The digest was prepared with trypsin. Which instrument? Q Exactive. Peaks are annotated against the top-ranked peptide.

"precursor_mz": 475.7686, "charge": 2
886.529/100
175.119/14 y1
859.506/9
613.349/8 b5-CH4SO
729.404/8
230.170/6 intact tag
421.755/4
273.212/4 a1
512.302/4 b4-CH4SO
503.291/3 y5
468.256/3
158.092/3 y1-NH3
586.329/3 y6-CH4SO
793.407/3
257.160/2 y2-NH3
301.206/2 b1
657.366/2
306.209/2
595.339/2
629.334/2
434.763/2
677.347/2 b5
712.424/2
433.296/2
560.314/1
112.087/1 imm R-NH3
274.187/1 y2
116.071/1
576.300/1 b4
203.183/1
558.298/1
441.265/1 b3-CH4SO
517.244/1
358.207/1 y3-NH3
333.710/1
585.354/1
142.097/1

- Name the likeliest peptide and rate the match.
  [TMT6plex]-AM[Oxidation]GATVR - confident, 99%